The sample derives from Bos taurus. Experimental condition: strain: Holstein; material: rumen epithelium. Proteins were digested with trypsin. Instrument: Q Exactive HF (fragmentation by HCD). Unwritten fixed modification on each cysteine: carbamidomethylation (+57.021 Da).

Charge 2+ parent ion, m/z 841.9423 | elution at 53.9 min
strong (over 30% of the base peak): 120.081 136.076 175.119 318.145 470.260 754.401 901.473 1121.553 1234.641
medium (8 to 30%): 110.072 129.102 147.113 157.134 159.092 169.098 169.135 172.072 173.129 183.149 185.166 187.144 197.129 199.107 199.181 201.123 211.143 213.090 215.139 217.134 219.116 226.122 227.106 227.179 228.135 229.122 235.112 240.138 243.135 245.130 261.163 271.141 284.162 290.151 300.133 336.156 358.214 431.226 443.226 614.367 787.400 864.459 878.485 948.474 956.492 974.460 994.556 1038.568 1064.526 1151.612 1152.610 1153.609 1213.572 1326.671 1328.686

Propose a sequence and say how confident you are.
FSTLLGYFPTIMHR
Estimated probability: 99%

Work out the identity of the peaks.
y9 at 1121.553, Imm-F at 120.081, y6 at 754.401, b3-18 at 318.145, y10 at 1234.641, y1 at 175.119, y7 at 901.473, Imm-Y at 136.076, int. TL at 215.139, y8 at 1064.526, Imm-H at 110.072, int. FP at 245.130, int. FP-28 at 217.134, int. TL-18 at 197.129, int. PT at 199.107, int. TL-28 at 187.144, b4-18 at 431.226, b2 at 235.112, b3 at 336.156, y3 at 443.226

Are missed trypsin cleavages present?
There are none.

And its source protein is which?
NADH-ubiquinone oxidoreductase chain 5 (MT-ND5, P03920), residues 522 to 535 (shared; other genes: 1).